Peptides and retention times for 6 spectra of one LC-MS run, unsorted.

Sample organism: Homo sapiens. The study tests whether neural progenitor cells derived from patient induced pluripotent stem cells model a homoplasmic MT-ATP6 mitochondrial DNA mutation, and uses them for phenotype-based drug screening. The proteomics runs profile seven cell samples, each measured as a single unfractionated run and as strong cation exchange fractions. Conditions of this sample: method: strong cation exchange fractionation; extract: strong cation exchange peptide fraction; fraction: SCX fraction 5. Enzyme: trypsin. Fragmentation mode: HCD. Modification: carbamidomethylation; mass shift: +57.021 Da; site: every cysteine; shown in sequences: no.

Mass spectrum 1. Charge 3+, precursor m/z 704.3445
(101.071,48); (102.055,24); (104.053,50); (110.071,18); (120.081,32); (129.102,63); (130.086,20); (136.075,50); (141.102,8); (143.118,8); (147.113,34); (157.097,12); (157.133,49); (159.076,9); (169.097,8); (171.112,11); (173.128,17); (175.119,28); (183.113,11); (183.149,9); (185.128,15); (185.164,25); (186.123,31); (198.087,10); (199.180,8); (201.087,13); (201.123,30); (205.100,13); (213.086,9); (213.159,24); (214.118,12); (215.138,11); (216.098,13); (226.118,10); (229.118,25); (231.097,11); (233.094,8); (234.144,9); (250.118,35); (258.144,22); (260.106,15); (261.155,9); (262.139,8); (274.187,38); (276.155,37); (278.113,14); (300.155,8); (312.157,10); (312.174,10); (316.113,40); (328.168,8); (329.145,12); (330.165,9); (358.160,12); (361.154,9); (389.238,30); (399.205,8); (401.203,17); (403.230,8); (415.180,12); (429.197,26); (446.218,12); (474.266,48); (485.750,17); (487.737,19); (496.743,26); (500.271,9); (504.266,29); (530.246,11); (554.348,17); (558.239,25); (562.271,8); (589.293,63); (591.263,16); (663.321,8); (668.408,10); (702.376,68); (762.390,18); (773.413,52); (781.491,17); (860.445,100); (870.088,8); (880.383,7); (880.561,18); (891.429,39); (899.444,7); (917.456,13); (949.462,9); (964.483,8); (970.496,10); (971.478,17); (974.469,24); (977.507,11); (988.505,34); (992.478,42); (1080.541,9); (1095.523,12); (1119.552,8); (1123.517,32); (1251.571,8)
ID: NYQRTVETMQSALDAEVR (confidence 0.99)
What each peak is: 101.071 immonium Q, 102.055 immonium E, 104.053 immonium M, 136.075 immonium Y, 157.133 AL-CO internal, 159.076 SA internal, 173.128 TV-CO internal, 175.119 y1, 183.113 TV-H2O internal, 185.128 AL internal, 198.087 QS-H2O internal, 201.087 AE internal, 201.123 TV internal, 205.100 TM-CO internal, 213.086 ET-H2O internal, 216.098 QS internal, 229.118 VE internal, 231.097 ET internal, 233.094 TM internal, 250.118 a2, 260.106 b2-H2O, 274.187 y2, 278.113 b2, 300.155 ALD internal, 312.157 TVE-H2O internal, 316.113 DAE internal, 330.165 TVE internal, 361.154 TMQ internal, 403.230 y3, 415.180 DAEV internal, 429.197 LDAE internal, 446.218 b7 2+, 474.266 y4, 485.750 y9-H2O 2+, 487.737 b8-H2O 2+, 496.743 b8 2+, 562.271 b4, 589.293 y5, 663.321 b5, 702.376 y6, 762.390 b6, 773.413 y7, 860.445 y8, 891.429 b7, 917.456 y16 2+, 964.483 a8, 970.496 y9-H2O, 971.478 y9-NH3, 974.469 b8-H2O, 988.505 y9, 992.478 b8, 1095.523 a9, 1119.552 y10, 1123.517 b9, 1251.571 b10
Elution time: 88.6 minutes

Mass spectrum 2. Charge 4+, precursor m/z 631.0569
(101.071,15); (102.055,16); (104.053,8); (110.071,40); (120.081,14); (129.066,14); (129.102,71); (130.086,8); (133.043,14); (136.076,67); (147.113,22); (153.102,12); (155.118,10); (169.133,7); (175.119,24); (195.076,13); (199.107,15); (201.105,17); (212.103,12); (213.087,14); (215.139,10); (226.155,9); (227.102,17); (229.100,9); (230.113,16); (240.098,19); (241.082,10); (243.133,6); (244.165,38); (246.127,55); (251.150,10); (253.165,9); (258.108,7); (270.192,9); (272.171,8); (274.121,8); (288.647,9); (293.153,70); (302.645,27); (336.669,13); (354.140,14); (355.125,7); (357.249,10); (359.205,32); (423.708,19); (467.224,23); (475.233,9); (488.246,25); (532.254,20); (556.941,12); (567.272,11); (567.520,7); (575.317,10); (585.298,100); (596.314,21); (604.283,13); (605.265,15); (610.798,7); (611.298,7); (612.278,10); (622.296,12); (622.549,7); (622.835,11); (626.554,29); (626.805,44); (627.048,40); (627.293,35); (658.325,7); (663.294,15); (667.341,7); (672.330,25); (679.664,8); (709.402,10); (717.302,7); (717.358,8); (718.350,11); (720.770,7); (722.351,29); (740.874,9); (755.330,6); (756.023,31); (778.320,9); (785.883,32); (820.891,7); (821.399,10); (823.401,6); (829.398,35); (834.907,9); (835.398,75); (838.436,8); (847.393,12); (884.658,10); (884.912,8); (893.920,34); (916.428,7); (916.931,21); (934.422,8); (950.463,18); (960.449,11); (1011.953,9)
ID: QQDLHLESPQRQPEYSPESPR (confidence 0.99)
What each peak is: 101.071 a1, 102.055 immonium E, 110.071 immonium H, 136.076 immonium Y, 175.119 y1, 199.107 PE-CO internal, 215.139 LE-CO internal, 227.102 PE internal, 240.098 b2-NH3, 243.133 LE internal, 251.150 LH internal, 272.171 y2, 293.153 y5 2+, 302.645 b5-H2O 2+, 336.669 y6 2+, 354.140 b3-H2O, 355.125 b3-NH3, 359.205 y3, 423.708 b7-H2O 2+, 467.224 b4-H2O, 488.246 y4, 585.298 y5, 604.283 b5-H2O, 605.265 b5-NH3, 622.296 b5, 626.554 precursor-H2O 4+, 626.805 precursor-NH3 4+, 658.325 b11-NH3 2+, 672.330 y6, 679.664 y17 3+, 717.358 y18 3+, 718.350 b6-NH3, 722.351 b12-NH3 2+, 785.883 y13 2+, 820.891 y14-NH3 2+, 821.399 y14-NH3 2+ iso1, 829.398 y14 2+, 834.907 b14-H2O 2+, 835.398 y7, 847.393 b7-NH3, 884.912 y15-H2O 2+, 893.920 y15 2+, 916.931 b15-NH3 2+, 934.422 b8-NH3, 950.463 y16 2+, 960.449 b16-NH3 2+
Elution time: 37.6 minutes

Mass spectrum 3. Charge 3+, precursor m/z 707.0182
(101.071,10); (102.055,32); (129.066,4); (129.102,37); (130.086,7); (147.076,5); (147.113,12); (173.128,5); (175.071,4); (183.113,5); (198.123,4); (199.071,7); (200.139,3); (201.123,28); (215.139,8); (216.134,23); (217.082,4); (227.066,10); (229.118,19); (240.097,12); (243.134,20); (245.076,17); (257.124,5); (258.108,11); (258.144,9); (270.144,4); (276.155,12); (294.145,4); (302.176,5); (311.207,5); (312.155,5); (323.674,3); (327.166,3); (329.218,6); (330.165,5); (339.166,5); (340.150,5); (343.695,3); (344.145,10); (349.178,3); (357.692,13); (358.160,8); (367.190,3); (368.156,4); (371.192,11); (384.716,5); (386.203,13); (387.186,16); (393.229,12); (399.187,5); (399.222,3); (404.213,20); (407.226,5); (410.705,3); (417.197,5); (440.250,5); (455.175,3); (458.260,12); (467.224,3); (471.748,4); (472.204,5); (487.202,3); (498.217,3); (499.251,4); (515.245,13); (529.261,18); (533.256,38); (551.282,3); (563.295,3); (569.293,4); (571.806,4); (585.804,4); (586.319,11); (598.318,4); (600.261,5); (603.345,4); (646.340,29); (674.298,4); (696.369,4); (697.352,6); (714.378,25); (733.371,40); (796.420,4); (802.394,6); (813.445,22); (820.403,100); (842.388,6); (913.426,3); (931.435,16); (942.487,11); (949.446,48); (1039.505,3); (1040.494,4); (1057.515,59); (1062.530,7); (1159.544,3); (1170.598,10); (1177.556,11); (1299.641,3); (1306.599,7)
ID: SKLEQQVEDLESSLEQEK (confidence 0.99)
What each peak is: 101.071 immonium Q, 102.055 immonium E, 129.102 y1-H2O, 130.086 y1-NH3, 147.076 SS-CO internal, 147.113 y1, 173.128 SL-CO internal, 175.071 SS internal, 183.113 SL-H2O internal, 198.123 b2-H2O, 199.071 ES-H2O internal, 201.123 SL internal, 215.139 LE-CO internal, 216.134 b2, 217.082 ES internal, 227.066 ED-H2O internal, 229.118 VE internal, 240.097 EQ-H2O internal, 243.134 LE internal, 245.076 ED internal, 257.124 QQ internal, 258.108 EQ internal, 258.144 y2-H2O, 276.155 y2, 311.207 b3-H2O, 312.155 LES-H2O internal, 323.674 y5 2+, 329.218 b3, 330.165 LES internal, 340.150 EDL-H2O internal, 344.145 VED internal, 349.178 b6-NH3 2+, 357.692 b6 2+, 358.160 EDL internal, 367.190 y6 2+, 371.192 LEQ internal, 386.203 y3-H2O, 387.186 y3-NH3, 404.213 y3, 407.226 b7 2+, 410.705 y7 2+, 417.197 LESS internal, 440.250 b4-H2O, 458.260 b4, 471.748 b8 2+, 472.204 QVED internal, 487.202 EDLE internal, 499.251 LEQQ internal, 515.245 y4-H2O, 529.261 b9 2+, 533.256 y4, 569.293 b5-NH3, 585.804 b10 2+, 586.319 b5, 646.340 y5, 696.369 b6-H2O, 697.352 b6-NH3, 714.378 b6, 733.371 y6, 796.420 b7-NH3, 802.394 y7-H2O, 813.445 b7, 820.403 y7, 931.435 y8-H2O, 942.487 b8, 949.446 y8, 1039.505 b9-H2O, 1040.494 b9-NH3, 1057.515 b9, 1062.530 y9, 1159.544 y10-H2O, 1170.598 b10, 1177.556 y10, 1299.641 b11, 1306.599 y11
Elution time: 105.7 minutes

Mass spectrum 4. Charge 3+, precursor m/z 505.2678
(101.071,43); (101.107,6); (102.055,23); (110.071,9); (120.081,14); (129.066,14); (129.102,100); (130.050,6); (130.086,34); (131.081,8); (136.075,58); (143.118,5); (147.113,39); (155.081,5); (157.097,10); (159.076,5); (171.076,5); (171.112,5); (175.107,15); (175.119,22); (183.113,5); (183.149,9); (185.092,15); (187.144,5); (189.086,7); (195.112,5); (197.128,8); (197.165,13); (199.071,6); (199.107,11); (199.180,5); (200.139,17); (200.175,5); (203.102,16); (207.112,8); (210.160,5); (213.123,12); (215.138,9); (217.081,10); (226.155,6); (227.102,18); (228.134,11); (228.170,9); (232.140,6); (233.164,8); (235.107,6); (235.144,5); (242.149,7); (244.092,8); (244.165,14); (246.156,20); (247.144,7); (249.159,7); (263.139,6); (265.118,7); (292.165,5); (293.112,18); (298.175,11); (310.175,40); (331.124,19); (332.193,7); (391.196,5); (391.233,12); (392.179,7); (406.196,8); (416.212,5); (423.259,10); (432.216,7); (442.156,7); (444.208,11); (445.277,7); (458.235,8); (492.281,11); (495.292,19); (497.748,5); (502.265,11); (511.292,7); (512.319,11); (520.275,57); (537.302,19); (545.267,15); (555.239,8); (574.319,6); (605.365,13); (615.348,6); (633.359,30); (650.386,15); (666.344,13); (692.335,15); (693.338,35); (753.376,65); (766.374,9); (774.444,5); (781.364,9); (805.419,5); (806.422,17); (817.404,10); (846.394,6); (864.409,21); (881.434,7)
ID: KVYELQSENLYK (confidence 0.99)
What each peak is: 101.071 immonium Q, 101.107 a1, 102.055 immonium E, 129.102 y1-H2O, 130.086 y1-NH3, 136.075 immonium Y, 147.113 y1, 200.175 a2, 210.160 b2-H2O, 228.170 b2, 292.165 y2-H2O, 310.175 y2, 331.124 SEN internal, 391.196 NLY internal, 391.233 b3, 392.179 VYE internal, 406.196 YEL internal, 416.212 b7-NH3 2+, 423.259 y3, 432.216 y7-H2O 2+, 444.208 SENL internal, 492.281 a4, 502.265 b4-H2O, 520.275 b4, 537.302 y4, 605.365 a5, 615.348 b5-H2O, 633.359 b5, 666.344 y5, 753.376 y6, 864.409 y7-NH3, 881.434 y7
Elution time: 41.8 minutes

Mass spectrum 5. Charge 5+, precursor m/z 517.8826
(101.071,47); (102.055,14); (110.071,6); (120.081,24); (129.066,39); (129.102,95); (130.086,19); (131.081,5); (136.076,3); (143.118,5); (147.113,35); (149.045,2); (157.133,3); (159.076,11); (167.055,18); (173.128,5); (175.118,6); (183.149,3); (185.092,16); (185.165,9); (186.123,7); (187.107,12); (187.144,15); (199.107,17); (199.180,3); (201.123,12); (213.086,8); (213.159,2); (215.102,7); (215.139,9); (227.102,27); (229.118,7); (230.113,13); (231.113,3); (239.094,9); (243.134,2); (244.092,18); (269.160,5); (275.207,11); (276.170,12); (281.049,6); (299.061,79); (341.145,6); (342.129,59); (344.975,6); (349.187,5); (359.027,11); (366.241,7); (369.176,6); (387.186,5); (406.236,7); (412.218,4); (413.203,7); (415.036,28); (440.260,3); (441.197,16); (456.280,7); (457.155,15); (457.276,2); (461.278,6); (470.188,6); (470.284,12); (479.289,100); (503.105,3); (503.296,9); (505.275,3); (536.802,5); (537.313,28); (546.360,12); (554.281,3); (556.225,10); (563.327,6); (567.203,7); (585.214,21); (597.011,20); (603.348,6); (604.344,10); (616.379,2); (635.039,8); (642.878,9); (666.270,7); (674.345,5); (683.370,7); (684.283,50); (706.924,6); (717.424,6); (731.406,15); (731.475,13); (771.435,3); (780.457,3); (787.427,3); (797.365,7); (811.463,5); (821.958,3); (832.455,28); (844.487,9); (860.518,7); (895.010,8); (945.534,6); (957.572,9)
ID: GADPEDVITGAFKVLDPEGKGTIKK (confidence 0.99)
What each peak is: 101.071 a2, 102.055 immonium E, 120.081 immonium F, 129.066 b2, 129.102 y1-H2O, 130.086 y1-NH3, 147.113 y1, 230.113 TGA internal, 244.092 b3, 275.207 y2, 341.145 b4, 342.129 DPE internal, 366.241 y7 2+, 412.218 PEGK internal, 441.197 PEDV internal, 456.280 KVLD internal, 457.155 DPED internal, 470.188 b5, 470.284 y9-H2O 2+, 479.289 y9 2+, 536.802 y10 2+, 546.360 y5, 554.281 PEDVI internal, 563.327 y16 3+, 567.203 b6-H2O, 585.214 b6, 597.011 y17 3+, 642.878 y12 2+, 666.270 b7-H2O, 684.283 b7, 706.924 y13 2+, 731.475 y7, 780.457 y14 2+, 797.365 b8, 844.487 y16 2+, 860.518 y8, 895.010 y17 2+, 957.572 y9
Elution time: 127.9 minutes

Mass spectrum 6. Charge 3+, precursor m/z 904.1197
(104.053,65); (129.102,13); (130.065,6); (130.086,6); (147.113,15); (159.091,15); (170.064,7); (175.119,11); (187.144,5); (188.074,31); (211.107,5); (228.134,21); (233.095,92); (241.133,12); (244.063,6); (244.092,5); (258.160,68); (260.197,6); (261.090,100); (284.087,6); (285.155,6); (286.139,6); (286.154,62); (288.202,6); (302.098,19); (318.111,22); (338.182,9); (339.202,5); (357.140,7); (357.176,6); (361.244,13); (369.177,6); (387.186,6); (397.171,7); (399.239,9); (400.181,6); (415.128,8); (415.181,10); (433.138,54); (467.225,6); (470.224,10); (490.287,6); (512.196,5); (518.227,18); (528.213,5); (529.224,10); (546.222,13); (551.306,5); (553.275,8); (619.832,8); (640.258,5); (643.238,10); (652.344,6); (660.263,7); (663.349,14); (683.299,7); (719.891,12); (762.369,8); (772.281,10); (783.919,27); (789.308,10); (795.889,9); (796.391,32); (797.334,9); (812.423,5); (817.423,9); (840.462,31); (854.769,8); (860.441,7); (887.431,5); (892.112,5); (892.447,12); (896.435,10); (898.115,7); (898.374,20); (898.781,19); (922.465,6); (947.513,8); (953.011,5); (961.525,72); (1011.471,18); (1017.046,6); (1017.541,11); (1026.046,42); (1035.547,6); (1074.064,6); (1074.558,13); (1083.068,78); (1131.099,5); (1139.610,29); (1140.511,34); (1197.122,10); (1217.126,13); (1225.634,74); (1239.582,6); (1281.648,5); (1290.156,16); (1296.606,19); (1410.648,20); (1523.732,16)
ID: MEGDLNEIEIQLSHANRQAAETLK (confidence 0.99)
What each peak is: 104.053 immonium M, 129.102 y1-H2O, 130.086 y1-NH3, 147.113 y1, 228.134 LN internal, 233.095 a2, 244.092 NE internal, 260.197 y2, 261.090 b2, 284.087 EGD-H2O internal, 286.139 GDL internal, 302.098 EGD internal, 318.111 b3, 357.176 LNE internal, 361.244 y3, 400.181 GDLN internal, 415.128 b4-H2O, 415.181 EGDL internal, 433.138 b4, 490.287 y4, 518.227 a5, 528.213 b5-H2O, 546.222 b5, 551.306 y10 2+, 619.832 y11 2+, 643.238 b6-NH3, 660.263 b6, 663.349 y12 2+, 719.891 y13 2+, 772.281 b7-NH3, 783.919 y14 2+, 789.308 b7, 817.423 y22 3+, 840.462 y15 2+, 860.441 y23 3+, 898.115 precursor-H2O 3+, 953.011 y17-NH3 2+, 961.525 y17 2+, 1017.046 y18-H2O 2+, 1017.541 y18-NH3 2+, 1026.046 y18 2+, 1074.064 y19-H2O 2+, 1074.558 y19-NH3 2+, 1083.068 y19 2+, 1131.099 y20-NH3 2+, 1139.610 y20 2+, 1197.122 y21 2+, 1217.126 y22-NH3 2+, 1225.634 y22 2+, 1281.648 y23-NH3 2+, 1290.156 y23 2+
Likely interfering peptide: WVLNGVELTNSEEYR (2+), giving 175.119 y1, 286.154 b2, 338.182 y2, 399.239 b3, 467.225 y3, 683.299 y5, 1011.471 y8, 1140.511 y9, 1239.582 y10, 1296.606 y11, 1410.648 y12, 1523.732 y13
Elution time: 105.8 minutes